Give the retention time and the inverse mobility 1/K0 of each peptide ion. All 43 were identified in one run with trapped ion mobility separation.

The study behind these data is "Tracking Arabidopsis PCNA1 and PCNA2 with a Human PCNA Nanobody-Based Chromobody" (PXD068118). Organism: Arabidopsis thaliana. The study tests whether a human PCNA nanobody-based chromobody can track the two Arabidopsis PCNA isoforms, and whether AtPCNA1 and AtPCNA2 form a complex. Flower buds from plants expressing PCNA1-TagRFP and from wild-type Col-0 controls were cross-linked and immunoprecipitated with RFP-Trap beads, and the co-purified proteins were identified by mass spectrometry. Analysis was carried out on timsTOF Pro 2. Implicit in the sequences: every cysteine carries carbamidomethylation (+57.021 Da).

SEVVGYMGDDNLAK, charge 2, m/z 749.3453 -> 1/K0 1.002, RT 32.9 min
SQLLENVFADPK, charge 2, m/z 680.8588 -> 1/K0 0.987, RT 55.0 min
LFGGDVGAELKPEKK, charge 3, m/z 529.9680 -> 1/K0 0.819, RT 30.7 min
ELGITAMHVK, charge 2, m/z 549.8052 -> 1/K0 0.905, RT 31.0 min
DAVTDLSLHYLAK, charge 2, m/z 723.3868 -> 1/K0 1.028, RT 51.7 min
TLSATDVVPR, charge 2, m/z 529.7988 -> 1/K0 0.836, RT 30.2 min
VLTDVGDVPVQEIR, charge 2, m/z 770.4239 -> 1/K0 1.010, RT 47.5 min
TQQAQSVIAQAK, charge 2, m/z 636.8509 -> 1/K0 0.963, RT 16.3 min
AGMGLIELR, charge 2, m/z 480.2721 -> 1/K0 0.824, RT 49.6 min
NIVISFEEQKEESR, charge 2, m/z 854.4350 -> 1/K0 1.121, RT 36.2 min
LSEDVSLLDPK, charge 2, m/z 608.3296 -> 1/K0 0.929, RT 43.5 min
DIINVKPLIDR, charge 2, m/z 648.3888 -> 1/K0 0.979, RT 51.5 min
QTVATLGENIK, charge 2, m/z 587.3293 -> 1/K0 0.881, RT 26.2 min
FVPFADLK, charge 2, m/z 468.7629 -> 1/K0 0.818, RT 52.3 min
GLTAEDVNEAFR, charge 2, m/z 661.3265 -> 1/K0 0.923, RT 38.5 min
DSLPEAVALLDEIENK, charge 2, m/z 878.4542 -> 1/K0 1.100, RT 76.3 min
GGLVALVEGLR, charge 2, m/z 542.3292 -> 1/K0 0.895, RT 68.2 min
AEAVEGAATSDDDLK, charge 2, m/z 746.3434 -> 1/K0 0.984, RT 16.8 min
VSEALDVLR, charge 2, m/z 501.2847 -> 1/K0 0.827, RT 38.9 min
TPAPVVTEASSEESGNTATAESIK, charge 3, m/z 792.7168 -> 1/K0 1.009, RT 29.4 min
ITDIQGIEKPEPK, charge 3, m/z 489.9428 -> 1/K0 0.847, RT 22.7 min
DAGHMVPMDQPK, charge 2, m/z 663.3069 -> 1/K0 0.920, RT 18.9 min
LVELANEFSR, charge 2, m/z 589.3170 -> 1/K0 0.885, RT 42.8 min
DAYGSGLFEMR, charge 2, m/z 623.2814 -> 1/K0 0.903, RT 50.1 min
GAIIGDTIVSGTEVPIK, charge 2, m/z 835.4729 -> 1/K0 1.061, RT 58.6 min
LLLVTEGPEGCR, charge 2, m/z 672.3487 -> 1/K0 0.935, RT 41.2 min
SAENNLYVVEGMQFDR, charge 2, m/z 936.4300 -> 1/K0 1.069, RT 55.3 min
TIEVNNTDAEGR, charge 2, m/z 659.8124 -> 1/K0 0.917, RT 14.4 min
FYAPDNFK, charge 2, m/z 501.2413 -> 1/K0 0.814, RT 30.5 min
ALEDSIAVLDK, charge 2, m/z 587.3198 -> 1/K0 0.897, RT 45.8 min
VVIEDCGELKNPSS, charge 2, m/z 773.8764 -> 1/K0 0.991, RT 25.8 min
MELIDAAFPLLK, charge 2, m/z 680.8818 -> 1/K0 0.965, RT 76.8 min
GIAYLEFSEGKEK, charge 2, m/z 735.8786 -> 1/K0 1.032, RT 39.2 min
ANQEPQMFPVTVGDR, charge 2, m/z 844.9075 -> 1/K0 1.053, RT 46.5 min
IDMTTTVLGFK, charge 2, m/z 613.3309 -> 1/K0 0.913, RT 60.0 min
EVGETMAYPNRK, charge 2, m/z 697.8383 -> 1/K0 0.946, RT 14.8 min
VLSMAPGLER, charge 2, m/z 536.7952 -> 1/K0 0.846, RT 35.3 min
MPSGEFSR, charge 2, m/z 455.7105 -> 1/K0 0.785, RT 16.4 min
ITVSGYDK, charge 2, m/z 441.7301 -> 1/K0 0.770, RT 16.1 min
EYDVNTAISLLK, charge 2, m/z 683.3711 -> 1/K0 0.972, RT 62.8 min
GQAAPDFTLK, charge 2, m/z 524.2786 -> 1/K0 0.840, RT 31.4 min
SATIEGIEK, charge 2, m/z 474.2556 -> 1/K0 0.817, RT 18.7 min
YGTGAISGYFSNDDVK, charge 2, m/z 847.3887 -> 1/K0 1.049, RT 43.6 min